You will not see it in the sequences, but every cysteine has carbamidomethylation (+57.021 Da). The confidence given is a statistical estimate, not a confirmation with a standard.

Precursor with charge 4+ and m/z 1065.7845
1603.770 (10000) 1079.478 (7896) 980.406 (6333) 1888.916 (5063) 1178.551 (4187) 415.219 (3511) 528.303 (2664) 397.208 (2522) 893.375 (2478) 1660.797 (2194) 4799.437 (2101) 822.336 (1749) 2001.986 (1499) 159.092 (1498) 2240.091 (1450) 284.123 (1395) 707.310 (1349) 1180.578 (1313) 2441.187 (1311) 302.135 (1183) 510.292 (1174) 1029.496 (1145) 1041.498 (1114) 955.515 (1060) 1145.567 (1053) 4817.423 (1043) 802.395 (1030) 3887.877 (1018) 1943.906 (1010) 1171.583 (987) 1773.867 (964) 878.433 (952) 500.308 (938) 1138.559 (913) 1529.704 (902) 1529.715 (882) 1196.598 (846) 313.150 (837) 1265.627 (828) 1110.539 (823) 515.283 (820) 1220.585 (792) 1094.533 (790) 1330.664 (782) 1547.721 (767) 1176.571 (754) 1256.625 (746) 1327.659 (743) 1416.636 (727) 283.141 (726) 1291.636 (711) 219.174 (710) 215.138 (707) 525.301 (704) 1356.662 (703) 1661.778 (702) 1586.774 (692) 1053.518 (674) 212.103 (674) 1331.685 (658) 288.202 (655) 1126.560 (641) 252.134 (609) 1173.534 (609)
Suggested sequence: EATLIPSSRPPASDFMSSSLLIDIQPNTLVVSADQEMSGR (probable, 90%)
Modifications: none
Theoretical neutral mass: 4259.1090 Da
Share of listed intensity explained: 59%
Bond coverage: 13 of 39
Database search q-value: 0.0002
From protein: Synaptopodin (SYNPO, Q8N3V7)
Protein's organism: Homo sapiens
Neutral mass: 4259.109 Da
Assigned peaks: 1603.770: y15; 1079.478: y10; 980.406: y9; 1178.551: y11; 415.219: b4; 528.303: b5; 397.208: b4-H2O; 893.375: y8; 822.336: y7; 284.123: b3-H2O; 707.310: y6; 302.135: b3; 510.292: b5-H2O; 1029.496: b20-NH3^2; 955.515: b9; 802.395: y15^2; 1943.906: b19-H2O; 500.308: a5; 313.150: internal PNT; 1094.533: b21^2; 1547.721: y29-NH3^2; 1256.625: b24-NH3^2; 1291.636: y12; 215.138: internal TL; 525.301: internal PNTLV; 1586.774: y15-NH3; 212.103: internal PN

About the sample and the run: Origin (species): Homo sapiens. The sample: material: kidney glomeruli (laser-microdissected, FFPE biopsy); clinical group: membranous nephropathy. Protease used: trypsin. Which instrument? Q Exactive.